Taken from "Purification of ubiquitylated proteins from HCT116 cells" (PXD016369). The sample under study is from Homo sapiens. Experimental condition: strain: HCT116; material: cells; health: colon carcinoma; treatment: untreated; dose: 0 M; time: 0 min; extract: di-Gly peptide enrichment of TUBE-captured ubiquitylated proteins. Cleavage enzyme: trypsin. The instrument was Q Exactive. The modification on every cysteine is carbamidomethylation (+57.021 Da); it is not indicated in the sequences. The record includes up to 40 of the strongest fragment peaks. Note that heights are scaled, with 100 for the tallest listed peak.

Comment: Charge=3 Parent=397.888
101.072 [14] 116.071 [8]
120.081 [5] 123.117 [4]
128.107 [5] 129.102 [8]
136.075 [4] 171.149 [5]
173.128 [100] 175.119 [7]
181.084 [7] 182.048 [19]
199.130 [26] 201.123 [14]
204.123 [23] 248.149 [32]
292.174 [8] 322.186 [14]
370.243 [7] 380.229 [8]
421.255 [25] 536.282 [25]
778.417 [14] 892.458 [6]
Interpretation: TVVNK[GG]DVFR
Probability: 0.99
Mods: a diglycine remnant of ubiquitin on K5
Calculated monoisotopic mass: 1190.6408 Da
Share of listed intensity explained: 54%
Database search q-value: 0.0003
Source protein: Large ribosomal subunit protein eL27 (RPL27, P61353)
Organism: Homo sapiens
Measured neutral mass: 1190.642 Da
Residues whose order the peaks leave open: T1-V2
Assigned peaks:
101.072 [14] [?] 116.071 [8] [?]
120.081 [5] [immonium F] 123.117 [4] [?]
128.107 [5] [?] 129.102 [8] [?]
136.075 [4] [?] 171.149 [5] [?]
173.128 [100] [a2] 175.119 [7] [y1]
181.084 [7] [?] 182.048 [19] [?]
199.130 [26] [?] 201.123 [14] [b2]
204.123 [23] [?] 248.149 [32] [?]
292.174 [8] [?] 322.186 [14] [y2]
370.243 [7] [?] 380.229 [8] [?]
421.255 [25] [y3] 536.282 [25] [y4]
778.417 [14] [y5] 892.458 [6] [y6]